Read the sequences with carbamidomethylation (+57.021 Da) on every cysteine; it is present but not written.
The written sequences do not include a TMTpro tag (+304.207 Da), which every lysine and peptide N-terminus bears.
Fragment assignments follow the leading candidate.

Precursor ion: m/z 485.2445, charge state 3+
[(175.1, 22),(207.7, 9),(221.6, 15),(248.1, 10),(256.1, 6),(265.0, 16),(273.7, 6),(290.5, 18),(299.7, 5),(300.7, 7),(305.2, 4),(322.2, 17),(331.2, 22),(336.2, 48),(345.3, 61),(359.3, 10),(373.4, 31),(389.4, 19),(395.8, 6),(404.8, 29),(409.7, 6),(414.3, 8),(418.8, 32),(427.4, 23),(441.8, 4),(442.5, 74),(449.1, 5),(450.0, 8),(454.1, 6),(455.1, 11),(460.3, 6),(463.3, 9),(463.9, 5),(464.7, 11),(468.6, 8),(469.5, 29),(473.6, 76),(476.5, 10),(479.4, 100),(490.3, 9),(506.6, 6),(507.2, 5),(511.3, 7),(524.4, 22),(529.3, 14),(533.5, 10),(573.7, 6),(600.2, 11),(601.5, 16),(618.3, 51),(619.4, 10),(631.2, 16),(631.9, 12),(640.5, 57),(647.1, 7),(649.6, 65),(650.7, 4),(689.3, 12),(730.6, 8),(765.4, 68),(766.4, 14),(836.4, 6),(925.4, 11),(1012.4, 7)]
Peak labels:
y1	175.1
y3	389.4
y4	490.3
y5	618.3
y6	765.4
y7	925.4
y7^2	463.3
y8	1012.4
b1	442.5
b1^2	221.6
b2	529.3
b3	689.3
b3^2	345.3
b4	836.4
b4^2	418.8
b6^2	533.5
b8^2	640.5
y5-H2O^2	300.7
b2-H2O	511.3
b4-H2O^2	409.7
b6-H2O^2	524.4
a1	414.3
precursor-H2O^3	479.4
y5 iso1	619.4
y6 iso1	766.4
Top candidate: HSCFQTVDR - near certain
Modified residues: only the fixed ones
Elemental formula: C55[13C]7H97N17[15N]2O19S
Monoisotopic mass: 1452.7104 Da
Bonds covered: 7 of 8
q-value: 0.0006
Species: Mus musculus
Precursor neutral mass: 1452.712 Da
Residues whose order the peaks leave open: V7-D8

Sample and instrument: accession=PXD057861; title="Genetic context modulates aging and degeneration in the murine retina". The sample originates from Mus musculus. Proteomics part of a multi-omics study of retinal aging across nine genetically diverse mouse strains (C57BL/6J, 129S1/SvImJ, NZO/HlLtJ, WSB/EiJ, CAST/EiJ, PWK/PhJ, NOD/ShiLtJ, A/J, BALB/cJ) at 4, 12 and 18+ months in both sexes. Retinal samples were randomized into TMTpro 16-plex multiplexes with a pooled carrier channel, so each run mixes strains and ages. Sample conditions: material: retina; mixed conditions: nine mouse strains at 4, 12 and 18 months, both sexes, plus pooled carrier channel. The proteins had been digested by trypsin. Mass spectrometer Orbitrap Eclipse, fragmentation CID. The fragment scans are low resolution (about ±0.5 m/z).